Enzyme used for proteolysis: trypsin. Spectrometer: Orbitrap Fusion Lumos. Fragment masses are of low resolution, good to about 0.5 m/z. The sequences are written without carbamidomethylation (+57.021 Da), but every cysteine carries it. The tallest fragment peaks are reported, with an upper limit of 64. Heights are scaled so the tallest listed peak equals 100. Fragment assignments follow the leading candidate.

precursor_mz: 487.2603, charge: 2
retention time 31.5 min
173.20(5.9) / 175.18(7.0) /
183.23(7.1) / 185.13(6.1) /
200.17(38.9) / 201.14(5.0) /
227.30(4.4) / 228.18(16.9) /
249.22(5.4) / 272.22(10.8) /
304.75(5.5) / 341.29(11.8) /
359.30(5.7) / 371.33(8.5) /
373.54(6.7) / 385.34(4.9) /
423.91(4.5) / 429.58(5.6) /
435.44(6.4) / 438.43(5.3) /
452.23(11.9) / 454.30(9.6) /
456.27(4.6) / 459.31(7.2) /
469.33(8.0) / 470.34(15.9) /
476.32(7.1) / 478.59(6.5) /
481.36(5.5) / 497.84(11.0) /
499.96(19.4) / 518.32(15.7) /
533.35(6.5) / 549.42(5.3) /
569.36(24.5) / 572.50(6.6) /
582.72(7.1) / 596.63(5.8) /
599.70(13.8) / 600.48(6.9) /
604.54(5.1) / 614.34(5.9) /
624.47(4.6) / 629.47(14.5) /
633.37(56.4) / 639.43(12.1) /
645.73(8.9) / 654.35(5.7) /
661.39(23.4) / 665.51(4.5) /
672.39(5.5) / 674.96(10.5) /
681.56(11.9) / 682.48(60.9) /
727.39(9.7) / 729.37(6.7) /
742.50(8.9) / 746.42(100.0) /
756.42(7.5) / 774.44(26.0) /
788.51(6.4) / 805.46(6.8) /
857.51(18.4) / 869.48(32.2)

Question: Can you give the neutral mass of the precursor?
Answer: The m/z less the proton mass (1.00728), all multiplied by 2, is 972.506 Da.

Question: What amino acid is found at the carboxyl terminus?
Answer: It is arginine (R).

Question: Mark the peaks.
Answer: 175.18 y1, 272.22 y2, 371.33 y3, 518.32 y4, 633.37 y5, 746.42 y6, 228.18 b2, 341.29 b3, 456.27 b4, 729.37 y6-NH3, 200.17 a2

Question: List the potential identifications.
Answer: NLLDM(ox)VPR, probability 0.99

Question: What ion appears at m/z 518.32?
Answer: m/z 518.32 = y4; the last 4 residues (MVPR), charge 1+.

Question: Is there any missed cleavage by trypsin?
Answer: Zero missed sites.

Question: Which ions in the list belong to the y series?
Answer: y1, y2, y3, y4, y5 and y6.